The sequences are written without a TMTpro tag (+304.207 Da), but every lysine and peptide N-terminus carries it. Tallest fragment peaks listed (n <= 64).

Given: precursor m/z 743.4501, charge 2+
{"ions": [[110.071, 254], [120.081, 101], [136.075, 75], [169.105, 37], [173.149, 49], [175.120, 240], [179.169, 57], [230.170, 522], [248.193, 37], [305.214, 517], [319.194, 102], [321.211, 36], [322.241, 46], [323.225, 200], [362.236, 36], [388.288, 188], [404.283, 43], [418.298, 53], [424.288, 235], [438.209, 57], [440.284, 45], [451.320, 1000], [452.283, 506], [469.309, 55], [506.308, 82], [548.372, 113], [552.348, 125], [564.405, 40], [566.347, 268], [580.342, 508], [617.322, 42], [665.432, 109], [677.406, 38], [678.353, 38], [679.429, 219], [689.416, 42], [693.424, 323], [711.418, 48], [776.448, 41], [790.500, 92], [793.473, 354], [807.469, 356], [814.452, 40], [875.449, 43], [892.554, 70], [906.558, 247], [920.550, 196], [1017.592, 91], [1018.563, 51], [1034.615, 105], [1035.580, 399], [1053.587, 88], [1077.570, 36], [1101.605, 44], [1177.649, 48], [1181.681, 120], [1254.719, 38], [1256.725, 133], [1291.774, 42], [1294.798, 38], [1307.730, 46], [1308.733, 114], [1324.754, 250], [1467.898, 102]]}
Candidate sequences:
1) FQLNLDK (firm, 99%)
Mods: only the fixed ones
Formula: C56[13C]14H114N12[15N]4O18
Monoisotopic mass: 1484.8848 Da
Precursor error: +0.6 ppm
Matched intensity: 60%
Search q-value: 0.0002
Protein match: Protein kinase C binding protein 1 (Zmynd8, Q80Y82)
Taxon: Mus musculus
Precursor neutral mass: 1484.886 Da
Peak annotations:
120.081,imm. F
305.214,tag ion
424.288,a_1
451.320,y_1
452.283,b_1
552.348,a_2
566.347,y_2
580.342,b_2
665.432,a_3
679.429,y_3
693.424,b_3
776.448,y_4-NH3
793.473,y_4
807.469,b_4
892.554,a_5
906.558,y_5
920.550,b_5
1017.592,y_6-NH3
1034.615,y_6
1035.580,b_6

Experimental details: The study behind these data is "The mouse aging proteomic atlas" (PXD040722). The sample analysed here came from Mus musculus. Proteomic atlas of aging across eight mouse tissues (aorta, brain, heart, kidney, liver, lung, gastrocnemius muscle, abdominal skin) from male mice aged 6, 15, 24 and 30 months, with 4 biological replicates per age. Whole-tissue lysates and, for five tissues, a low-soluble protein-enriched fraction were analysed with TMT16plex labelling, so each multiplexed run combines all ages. Proteolysis was carried out with trypsin. The instrument was Orbitrap Fusion Lumos.